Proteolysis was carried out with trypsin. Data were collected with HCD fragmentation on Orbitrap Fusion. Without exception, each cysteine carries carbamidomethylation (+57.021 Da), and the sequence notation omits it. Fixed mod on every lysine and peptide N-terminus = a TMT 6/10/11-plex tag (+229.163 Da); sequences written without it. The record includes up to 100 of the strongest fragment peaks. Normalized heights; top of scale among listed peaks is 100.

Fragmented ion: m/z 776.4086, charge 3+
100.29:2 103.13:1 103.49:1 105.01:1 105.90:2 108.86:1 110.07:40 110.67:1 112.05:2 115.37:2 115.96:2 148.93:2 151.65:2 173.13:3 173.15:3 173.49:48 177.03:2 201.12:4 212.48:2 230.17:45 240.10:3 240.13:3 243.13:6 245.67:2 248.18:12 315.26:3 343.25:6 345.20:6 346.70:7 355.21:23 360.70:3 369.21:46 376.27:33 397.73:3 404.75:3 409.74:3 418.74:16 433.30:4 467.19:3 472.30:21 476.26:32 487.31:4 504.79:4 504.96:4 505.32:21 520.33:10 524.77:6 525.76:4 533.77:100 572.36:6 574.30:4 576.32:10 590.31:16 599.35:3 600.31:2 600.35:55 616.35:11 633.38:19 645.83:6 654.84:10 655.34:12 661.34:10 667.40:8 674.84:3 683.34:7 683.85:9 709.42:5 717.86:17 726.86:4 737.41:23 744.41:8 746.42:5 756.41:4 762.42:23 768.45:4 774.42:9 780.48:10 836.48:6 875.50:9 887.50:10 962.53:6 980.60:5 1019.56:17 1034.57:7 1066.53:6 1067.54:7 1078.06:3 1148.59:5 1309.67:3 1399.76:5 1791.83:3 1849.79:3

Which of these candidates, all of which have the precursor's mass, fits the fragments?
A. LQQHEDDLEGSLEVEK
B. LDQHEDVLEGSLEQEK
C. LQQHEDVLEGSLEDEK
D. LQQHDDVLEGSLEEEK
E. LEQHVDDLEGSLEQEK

Choice E, LEQHVDDLEGSLEQEK. Matched ions (b and y): 3 for A, 15 for B, 3 for C, 3 for D and 22 for E.

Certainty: almost certain
Explained peaks: 110.07 = Imm-H | 173.13 = SL-28 internal | 201.12 = SL internal | 230.17 = intact tag | 243.13 = LE internal | 315.26 = a1 | 343.25 = b1 | 360.70 = b4-17^2 | 369.21 = b4^2 | 376.27 = y1 | 409.74 = b5-18^2 | 418.74 = b5^2 | 467.19 = HVDD internal | 472.30 = b2 | 476.26 = b6^2 | 487.31 = y2-18 | 505.32 = y2 | 524.77 = b7-18^2 | 533.77 = b7^2 | 572.36 = a3 | 590.31 = b8^2 | 600.35 = b3 | 616.35 = y3-17 | 633.38 = y3 | 645.83 = b9-18^2 | 654.84 = b9^2 | 655.34 = b9^2 iso1 | 683.34 = b10^2 | 683.85 = b10^2 iso1 | 709.42 = a4 | 717.86 = b11-18^2 | 726.86 = b11^2 | 737.41 = b4 | 744.41 = y4-18 | 762.42 = y4 | 836.48 = b5 | 875.50 = y5 | 962.53 = y6 | 1019.56 = y7 | 1066.53 = b7 | 1067.54 = b7 iso1 | 1148.59 = y8